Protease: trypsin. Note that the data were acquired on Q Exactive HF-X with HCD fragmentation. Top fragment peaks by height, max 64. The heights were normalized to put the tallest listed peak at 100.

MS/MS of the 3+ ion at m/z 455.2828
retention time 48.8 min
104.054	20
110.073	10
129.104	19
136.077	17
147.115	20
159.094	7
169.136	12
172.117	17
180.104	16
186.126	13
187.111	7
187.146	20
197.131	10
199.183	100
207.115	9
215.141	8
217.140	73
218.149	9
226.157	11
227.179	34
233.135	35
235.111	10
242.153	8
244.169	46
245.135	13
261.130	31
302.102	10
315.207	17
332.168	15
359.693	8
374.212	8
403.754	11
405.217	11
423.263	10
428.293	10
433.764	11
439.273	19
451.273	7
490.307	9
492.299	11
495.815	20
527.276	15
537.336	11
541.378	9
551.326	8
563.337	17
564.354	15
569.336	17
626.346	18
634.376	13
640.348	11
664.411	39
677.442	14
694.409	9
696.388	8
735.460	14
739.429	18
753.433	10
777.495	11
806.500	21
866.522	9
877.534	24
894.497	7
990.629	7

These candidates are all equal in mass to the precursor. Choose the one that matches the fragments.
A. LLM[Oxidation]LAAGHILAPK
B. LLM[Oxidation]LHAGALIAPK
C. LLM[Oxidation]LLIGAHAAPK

(A)

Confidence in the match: 99%
Annotated peaks:
| m/z | ion |
|---|---|
| 147.115 | y1 |
| 244.169 | y2 |
| 315.207 | y3 |
| 428.293 | y4 |
| 541.378 | y5 |
| 735.460 | y7 |
| 806.500 | y8 |
| 403.754 | y8²⁺ |
| 877.534 | y9 |
| 439.273 | y9²⁺ |
| 990.629 | y10 |
| 495.815 | y10²⁺ |
| 569.336 | y11²⁺ |
| 227.179 | b2 |
| 374.212 | b3 |
| 129.104 | y1-H2O |
| 226.157 | y2-H2O |
| 537.336 | y11-CH4SO²⁺ |
| 199.183 | a2 |
| 332.168 | int. M[Oxidation]LA |
| 104.054 | immonium M |
| 110.073 | immonium H |